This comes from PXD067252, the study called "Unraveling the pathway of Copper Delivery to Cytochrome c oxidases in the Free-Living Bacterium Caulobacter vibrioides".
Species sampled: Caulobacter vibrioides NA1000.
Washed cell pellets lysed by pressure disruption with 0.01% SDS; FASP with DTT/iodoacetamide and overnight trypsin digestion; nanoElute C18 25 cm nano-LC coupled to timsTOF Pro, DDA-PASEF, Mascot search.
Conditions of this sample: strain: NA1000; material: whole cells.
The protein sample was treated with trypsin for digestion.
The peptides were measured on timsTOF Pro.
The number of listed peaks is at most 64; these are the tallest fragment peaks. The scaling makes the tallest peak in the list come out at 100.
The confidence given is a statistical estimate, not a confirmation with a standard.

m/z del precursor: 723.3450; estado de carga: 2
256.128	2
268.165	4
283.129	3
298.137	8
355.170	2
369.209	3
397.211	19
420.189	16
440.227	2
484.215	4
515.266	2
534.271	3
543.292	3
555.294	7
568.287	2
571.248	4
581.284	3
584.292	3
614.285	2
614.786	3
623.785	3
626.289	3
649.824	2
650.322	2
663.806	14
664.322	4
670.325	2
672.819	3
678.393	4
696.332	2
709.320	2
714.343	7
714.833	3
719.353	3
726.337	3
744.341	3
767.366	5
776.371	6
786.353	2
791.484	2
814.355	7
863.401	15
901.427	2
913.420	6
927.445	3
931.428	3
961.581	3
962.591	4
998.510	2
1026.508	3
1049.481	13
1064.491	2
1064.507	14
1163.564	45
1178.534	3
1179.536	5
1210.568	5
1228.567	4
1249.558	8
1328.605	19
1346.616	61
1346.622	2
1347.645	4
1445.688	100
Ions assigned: 283.129 is y2, 420.189 is y3, 719.353 is y5, 776.371 is y6, 863.401 is y7, 1049.481 is y8, 1178.534 is y9, 1249.558 is y10, 1346.616 is y11, 268.165 is b3, 397.211 is b4, 670.325 is b6, 913.420 is b8, 1026.508 is b9, 1163.564 is b10, 663.806 is b11^2+, 515.266 is y4-H2O, 1328.605 is y11-H2O, 709.320 is b7-H2O, 998.510 is a9, 714.343 is parent-H2O^2+, 714.833 is parent-NH3^2+, 1445.688 is parent, 484.215 is PAEW internal, 571.248 is PAEWS internal
Sequences that fit:
#1 VPAEWSGWLHYT: firm
Modifications: none
Molecular formula: C70H92N16O18
Bonds covered: 11 of 11
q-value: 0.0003
Protein: NADH dehydrogenase (CCNA_01964, A0A0H3C8M7)
Residues: 65-76
Taxon: Caulobacter vibrioides
Cleavage: one end was not made by the enzyme
Residues whose order the peaks leave open: none